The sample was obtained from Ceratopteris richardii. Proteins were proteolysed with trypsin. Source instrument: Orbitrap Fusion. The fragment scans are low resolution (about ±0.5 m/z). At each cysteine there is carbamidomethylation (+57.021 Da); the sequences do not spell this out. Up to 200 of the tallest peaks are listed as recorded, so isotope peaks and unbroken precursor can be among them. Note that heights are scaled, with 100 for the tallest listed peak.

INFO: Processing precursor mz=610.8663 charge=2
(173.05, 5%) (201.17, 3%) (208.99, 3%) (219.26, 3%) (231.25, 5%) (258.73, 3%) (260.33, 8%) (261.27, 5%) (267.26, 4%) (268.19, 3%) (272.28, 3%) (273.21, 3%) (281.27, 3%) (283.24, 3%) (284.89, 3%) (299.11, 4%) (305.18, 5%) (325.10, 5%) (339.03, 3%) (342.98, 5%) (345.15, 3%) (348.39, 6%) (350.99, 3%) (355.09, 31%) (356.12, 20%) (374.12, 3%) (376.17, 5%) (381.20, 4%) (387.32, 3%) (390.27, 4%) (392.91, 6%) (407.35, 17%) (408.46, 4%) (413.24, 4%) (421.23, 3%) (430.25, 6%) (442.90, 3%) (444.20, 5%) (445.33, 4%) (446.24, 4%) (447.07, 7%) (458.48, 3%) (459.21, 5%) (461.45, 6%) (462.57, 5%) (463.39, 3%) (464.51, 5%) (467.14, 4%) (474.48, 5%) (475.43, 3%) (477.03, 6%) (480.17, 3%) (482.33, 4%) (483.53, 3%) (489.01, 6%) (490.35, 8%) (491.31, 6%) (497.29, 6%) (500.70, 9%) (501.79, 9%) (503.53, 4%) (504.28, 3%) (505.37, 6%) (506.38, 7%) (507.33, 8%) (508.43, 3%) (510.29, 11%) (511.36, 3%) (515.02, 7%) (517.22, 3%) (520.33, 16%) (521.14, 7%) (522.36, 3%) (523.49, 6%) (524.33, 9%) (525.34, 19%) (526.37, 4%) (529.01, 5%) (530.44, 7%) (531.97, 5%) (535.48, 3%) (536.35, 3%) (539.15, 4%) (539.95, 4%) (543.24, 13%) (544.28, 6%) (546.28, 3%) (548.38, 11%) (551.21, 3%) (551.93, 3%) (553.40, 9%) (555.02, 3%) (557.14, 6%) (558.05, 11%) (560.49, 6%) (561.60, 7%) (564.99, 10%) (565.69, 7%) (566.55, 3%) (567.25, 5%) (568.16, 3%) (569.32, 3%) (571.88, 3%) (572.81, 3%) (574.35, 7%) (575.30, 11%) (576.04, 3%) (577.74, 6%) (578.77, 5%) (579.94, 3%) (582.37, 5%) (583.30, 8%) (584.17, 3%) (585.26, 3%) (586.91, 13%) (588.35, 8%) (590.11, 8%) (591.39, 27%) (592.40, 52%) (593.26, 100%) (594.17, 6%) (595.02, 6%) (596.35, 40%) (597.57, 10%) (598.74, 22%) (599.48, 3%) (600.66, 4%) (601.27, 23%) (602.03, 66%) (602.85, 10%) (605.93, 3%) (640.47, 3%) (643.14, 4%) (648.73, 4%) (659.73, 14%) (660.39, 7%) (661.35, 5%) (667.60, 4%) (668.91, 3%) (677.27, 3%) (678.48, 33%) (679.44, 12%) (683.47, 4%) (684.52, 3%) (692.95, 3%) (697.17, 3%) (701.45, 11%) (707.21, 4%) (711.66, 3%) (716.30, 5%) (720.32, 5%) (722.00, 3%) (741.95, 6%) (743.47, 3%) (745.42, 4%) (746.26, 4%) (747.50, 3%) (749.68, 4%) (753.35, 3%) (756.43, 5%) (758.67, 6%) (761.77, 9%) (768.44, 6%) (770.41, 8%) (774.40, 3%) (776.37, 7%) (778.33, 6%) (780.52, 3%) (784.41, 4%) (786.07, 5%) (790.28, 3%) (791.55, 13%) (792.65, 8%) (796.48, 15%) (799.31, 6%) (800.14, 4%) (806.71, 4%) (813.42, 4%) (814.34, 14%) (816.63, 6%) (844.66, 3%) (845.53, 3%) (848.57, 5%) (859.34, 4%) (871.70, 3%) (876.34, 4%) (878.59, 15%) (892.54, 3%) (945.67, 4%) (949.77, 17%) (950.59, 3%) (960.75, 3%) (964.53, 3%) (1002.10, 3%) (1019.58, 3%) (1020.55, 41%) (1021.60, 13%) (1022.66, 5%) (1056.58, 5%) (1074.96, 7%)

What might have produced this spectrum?
SIAASLASLFLK
Match probability: 99%

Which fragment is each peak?
- b2, 201.17
- y2, 260.33
- b3, 272.28
- y3, 407.35
- y3 M+1, 408.46
- b5, 430.25
- y4, 520.33
- y4 M+1, 521.14
- b6-H2O, 525.34
- b6-H2O M+1, 526.37
- b6, 543.24
- b6 M+1, 544.28
- b7-H2O, 596.35
- prec-H2O++, 602.03
- y6, 678.48
- y6 M+1, 679.44
- b8, 701.45
- y7, 791.55
- y7 M+1, 792.65
- b9-H2O, 796.48
- b9, 814.34
- y8, 878.59
- y9, 949.77
- y9 M+1, 950.59
- y10, 1020.55
- y10 M+1, 1021.60